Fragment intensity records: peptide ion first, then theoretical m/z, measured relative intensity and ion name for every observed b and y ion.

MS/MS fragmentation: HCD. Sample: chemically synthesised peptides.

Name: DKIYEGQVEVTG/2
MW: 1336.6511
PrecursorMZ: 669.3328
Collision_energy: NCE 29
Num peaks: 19
177.09 100 y2
244.13 14 b2
276.16 12 y3
357.21 12 b3
405.20 3 y4
417.70 8 b7²⁺
467.24 8 b8²⁺
504.27 2 y5
520.28 11 b4
531.76 13 b9²⁺
581.29 2 b10²⁺
631.82 14 b11²⁺
632.33 8 y6
649.32 14 b5
818.39 2 y8
834.40 21 b7
933.47 23 b8
1062.51 46 b9
1161.58 22 b10

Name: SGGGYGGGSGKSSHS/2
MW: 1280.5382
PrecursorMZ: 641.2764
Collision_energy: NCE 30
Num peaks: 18
243.11 14 y2
259.10 27 b4
402.19 17 y9²⁺
417.17 18 y4
422.17 17 b5
430.70 21 y10²⁺
512.23 25 y11²⁺
540.74 24 y12²⁺
569.25 36 y13²⁺
588.76 32 b14²⁺
597.76 30 y14²⁺
602.29 16 y6
689.32 9 y7
746.34 14 y8
803.36 38 y9
860.39 100 y10
1023.45 10 y11
1039.44 14 b13

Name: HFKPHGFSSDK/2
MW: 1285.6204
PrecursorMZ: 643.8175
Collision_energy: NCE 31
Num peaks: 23
147.11 8 y1
262.14 7 y2
285.13 100 b2
349.17 8 y3
413.23 12 b3
426.22 2 b7²⁺
436.20 11 y4
437.71 5 y8²⁺
501.75 5 y9²⁺
510.28 2 b4
513.25 3 b9²⁺
570.76 20 b10²⁺
575.29 8 y10²⁺
583.27 5 y5
640.29 30 y6
647.34 5 b5
704.36 2 b6
777.35 25 y7
851.43 3 b7
874.41 94 y8
1002.50 48 y9
1140.52 4 b10
1149.57 26 y10

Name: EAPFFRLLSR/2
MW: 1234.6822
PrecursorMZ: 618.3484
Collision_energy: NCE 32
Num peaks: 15
175.12 21 y1
201.09 5 b2
262.15 5 y2
298.14 1 b3
375.24 4 y3
396.25 1 y6²⁺
488.32 9 y4
518.31 38 y8²⁺
553.83 100 y9²⁺
748.38 3 b6
791.49 2 y6
861.46 2 b7
974.55 3 b8
1035.61 2 y8
1061.58 9 b9

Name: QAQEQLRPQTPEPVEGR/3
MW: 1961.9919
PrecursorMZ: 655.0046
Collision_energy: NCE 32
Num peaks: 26
175.12 6 y1
200.10 20 b2
232.14 22 y2
279.16 16 y5²⁺
328.16 8 b3
361.18 2 y3
392.20 20 y7²⁺
442.73 3 y8²⁺
457.20 5 b4
460.25 2 y4
540.28 2 b9²⁺
555.28 8 y10²⁺
557.30 69 y5
590.81 3 b10²⁺
633.33 53 y11²⁺
686.35 9 y6
689.88 55 y12²⁺
753.90 61 y13²⁺
783.40 66 y7
818.43 91 y14²⁺
854.45 2 b7
882.46 100 y15²⁺
884.45 11 y8
917.97 30 y16²⁺
1079.56 4 b9
1109.56 16 y10

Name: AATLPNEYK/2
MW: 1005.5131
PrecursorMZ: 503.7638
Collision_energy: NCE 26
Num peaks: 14
143.08 14 b2
147.11 2 y1
244.13 20 b3
310.18 5 y2
325.66 9 y5²⁺
357.21 2 b4
382.20 3 y6²⁺
432.73 1 y7²⁺
439.22 1 y3
553.26 2 y4
650.31 100 y5
763.40 14 y6
864.45 25 y7
935.48 2 y8